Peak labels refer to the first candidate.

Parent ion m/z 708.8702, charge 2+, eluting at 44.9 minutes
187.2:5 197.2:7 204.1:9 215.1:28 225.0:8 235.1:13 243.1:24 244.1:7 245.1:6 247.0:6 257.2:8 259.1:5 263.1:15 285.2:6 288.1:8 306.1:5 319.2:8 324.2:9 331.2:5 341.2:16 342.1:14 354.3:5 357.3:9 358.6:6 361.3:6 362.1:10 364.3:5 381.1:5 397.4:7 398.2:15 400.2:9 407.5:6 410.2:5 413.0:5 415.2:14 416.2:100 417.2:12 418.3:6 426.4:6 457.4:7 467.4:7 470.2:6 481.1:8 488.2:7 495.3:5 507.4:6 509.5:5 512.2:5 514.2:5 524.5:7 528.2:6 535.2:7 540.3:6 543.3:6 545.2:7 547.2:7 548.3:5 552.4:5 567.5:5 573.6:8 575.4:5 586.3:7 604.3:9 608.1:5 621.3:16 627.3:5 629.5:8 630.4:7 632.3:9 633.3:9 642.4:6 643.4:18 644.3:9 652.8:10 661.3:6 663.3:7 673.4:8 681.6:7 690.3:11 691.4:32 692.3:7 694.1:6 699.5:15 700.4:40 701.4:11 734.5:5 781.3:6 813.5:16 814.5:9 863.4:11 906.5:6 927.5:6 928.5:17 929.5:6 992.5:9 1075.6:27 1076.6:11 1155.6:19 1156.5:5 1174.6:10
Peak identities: 187.2 y2-NH3; 204.1 y2; 215.1 a2; 243.1 b2; 319.2 y3; 324.2 b3-H2O; 398.2 y4-H2O; 416.2 y4; 417.2 y4 M+1; 604.3 b5; 643.4 y7; 644.3 y7 M+1; 699.5 b6-H2O; 700.4 y8; 701.4 y8 M+1; 813.5 y9; 814.5 y9 M+1; 928.5 y10; 929.5 y10 M+1; 1075.6 y11; 1076.6 y11 M+1; 1174.6 y12
Candidate: EIVFDIGGGIPN[+0.9840]GK
Confidence in the match: highly likely
Next best: none
Modified residues: deamidation on N12; Chemical formula: C64H101N15O21; Error: -2.7 ppm; Cleavages seen: 9 of 13; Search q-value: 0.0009; Precursor neutral mass: 1415.726 Da; Order not fixed by the main ion series: E1-I2, G8-I10, G13-K14

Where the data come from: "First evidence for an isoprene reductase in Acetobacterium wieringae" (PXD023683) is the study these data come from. An anaerobic enrichment culture dominated by Acetobacterium wieringae (with a minor Comamonas sp.) was grown on H2/bicarbonate with or without isoprene to find proteins involved in isoprene reduction to methylbutene. Label-free comparative metaproteomics of replicate cultures from both conditions was combined with metagenome-assembled genomes. Pooled cell aggregates bead-beaten, 30 kDa filter washed, FASP with DTT/iodoacetamide and trypsin; nanoLC C18 30 min gradient, Orbitrap Fusion Lumos positive ESI data-dependent acquisition, label-free. Sample details: organism: enrichment culture (Acetobacterium wieringae and Comamonas sp.); material: cells; medium: H2/bicarbonate minimal medium; treatment: no isoprene; time: 10 days. Protease: trypsin. Fragmentation: HCD; instrument: Orbitrap Fusion Lumos. Low-resolution MS/MS; allow 0.5 m/z on fragment masses.